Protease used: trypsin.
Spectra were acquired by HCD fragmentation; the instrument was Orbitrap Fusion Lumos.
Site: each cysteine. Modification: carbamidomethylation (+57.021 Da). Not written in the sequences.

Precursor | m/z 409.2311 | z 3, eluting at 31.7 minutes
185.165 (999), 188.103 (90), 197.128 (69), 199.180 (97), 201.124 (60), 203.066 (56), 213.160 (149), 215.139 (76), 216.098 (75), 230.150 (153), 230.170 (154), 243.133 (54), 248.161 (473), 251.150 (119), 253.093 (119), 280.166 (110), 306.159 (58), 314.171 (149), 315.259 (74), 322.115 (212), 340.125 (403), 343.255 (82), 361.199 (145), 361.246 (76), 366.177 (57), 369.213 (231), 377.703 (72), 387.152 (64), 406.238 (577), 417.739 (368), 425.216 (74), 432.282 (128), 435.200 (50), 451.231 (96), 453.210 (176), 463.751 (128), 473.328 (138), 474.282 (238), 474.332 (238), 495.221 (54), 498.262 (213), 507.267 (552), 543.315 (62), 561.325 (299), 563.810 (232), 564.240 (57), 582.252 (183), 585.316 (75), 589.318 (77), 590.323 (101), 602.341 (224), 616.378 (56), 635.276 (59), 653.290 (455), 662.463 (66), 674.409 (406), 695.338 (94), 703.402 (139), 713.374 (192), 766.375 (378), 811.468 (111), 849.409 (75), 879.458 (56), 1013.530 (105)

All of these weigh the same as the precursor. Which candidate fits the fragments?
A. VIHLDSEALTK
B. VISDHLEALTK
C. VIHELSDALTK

Candidate B: VISDHLEALTK.

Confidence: very high
Peak identities: 248.161 -> y2, 361.246 -> y3, 432.282 -> y4, 561.325 -> y5, 674.409 -> y6, 811.468 -> y7, 406.238 -> y7++, 463.751 -> y8++, 1013.530 -> y9, 507.267 -> y9++, 563.810 -> y10++, 213.160 -> b2, 230.150 -> y2-H2O, 543.315 -> y5-H2O, 498.262 -> y9-H2O++, 185.165 -> a2, 197.128 -> internal LT-H2O, 201.124 -> internal IS, 203.066 -> internal SD, 215.139 -> internal LT, 243.133 -> internal LE, 251.150 -> internal HL, 253.093 -> internal DH, 314.171 -> internal LEA, 322.115 -> internal SDH-H2O, 340.125 -> internal SDH, 366.177 -> internal DHL, 451.231 -> internal HLEA, 453.210 -> internal ISDH, 495.221 -> internal DHLE